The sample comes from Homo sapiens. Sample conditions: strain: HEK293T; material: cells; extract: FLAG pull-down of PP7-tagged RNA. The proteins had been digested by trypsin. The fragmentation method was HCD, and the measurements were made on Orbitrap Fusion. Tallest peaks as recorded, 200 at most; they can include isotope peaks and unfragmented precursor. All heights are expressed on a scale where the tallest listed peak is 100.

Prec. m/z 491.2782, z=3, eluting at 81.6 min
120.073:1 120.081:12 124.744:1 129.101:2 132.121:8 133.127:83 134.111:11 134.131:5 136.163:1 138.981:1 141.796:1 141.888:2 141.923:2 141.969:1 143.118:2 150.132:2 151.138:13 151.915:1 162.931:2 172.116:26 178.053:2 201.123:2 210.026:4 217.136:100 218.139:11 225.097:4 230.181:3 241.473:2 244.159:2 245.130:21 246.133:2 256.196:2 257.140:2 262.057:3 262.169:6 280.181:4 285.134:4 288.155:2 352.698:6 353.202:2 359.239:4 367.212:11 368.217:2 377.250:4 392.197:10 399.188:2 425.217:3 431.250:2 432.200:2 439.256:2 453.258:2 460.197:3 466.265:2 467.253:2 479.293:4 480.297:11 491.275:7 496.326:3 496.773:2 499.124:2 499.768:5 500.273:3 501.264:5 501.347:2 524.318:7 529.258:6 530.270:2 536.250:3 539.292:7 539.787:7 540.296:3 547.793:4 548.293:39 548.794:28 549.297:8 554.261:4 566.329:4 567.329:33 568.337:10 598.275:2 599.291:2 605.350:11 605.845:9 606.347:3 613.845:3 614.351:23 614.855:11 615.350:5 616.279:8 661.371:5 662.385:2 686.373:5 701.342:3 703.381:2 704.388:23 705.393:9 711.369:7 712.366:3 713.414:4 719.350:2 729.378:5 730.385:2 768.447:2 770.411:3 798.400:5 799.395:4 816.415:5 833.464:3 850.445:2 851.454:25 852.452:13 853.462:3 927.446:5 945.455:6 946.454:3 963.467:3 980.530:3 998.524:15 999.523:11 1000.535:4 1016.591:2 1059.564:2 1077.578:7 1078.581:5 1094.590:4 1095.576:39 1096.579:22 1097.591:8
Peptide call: MIK(+4)PFFHSLSEK(+4)
Confidence: near certain, 99%
Modified residues: a SILAC label on K3 and a SILAC label on K12
Chemical formula: C69H98[2H]8N16O17S
Calculated monoisotopic mass: 1470.8145 Da
Mass error: -1.2 ppm
Backbone bonds with an ion: 10 of 11
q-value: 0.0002
Protein match: Thioredoxin (TXN, P10599)
Organism: Homo sapiens
Order taken from the database: M1-I2
What each peak is: 217.14 a2, 133.13 y1-H2O, 1095.58 y9, 548.29 y9^2, 567.33 y5, 548.79 y9^2 iso1, 851.45 y7, 614.35 y10^2, 704.39 y6, 1096.58 y9 iso1, 245.13 b2, 998.52 y8, 151.14 y1, 852.45 y7 iso1, 120.08 imm F, 134.11 y1-NH3, 614.86 y10^2 iso1, 367.21 y3, 218.14 a2 iso1, 480.30 y4, 605.35 y10-H2O^2, 999.52 y8 iso1, 392.20 PFF internal, 568.34 y5 iso1, 705.39 y6 iso1, 549.30 y9^2 iso2, 1097.59 y9 iso2, 539.29 y9-H2O^2, 491.28 prec^3, 524.32 K(+4)PFF internal, 1077.58 y9-H2O, 352.70 y6^2, 262.17 y2-H2O, 529.26 PFFH internal, 499.77 y8^2, 1078.58 y9-H2O iso1, 134.13 y1-H2O iso1, 686.37 y6-H2O, 359.24 b3-H2O, 377.25 b3, 285.13 FH internal, 225.10 HS internal, 1000.54 y8 iso2, 280.18 y2, 853.46 y7 iso2, 230.18 K(+4)P internal, 500.27 y8^2 iso1, 425.22 HSLS internal, 246.13 b2 iso1, 353.20 y6^2 iso1, 368.22 y3 iso1, 288.16 SLS internal, 201.12 SL internal, 662.39 y11-NH3^2, 768.45 b6, 496.77 b8^2, 453.26 b7^2, 432.20 FFH internal, 257.14 FH-CO internal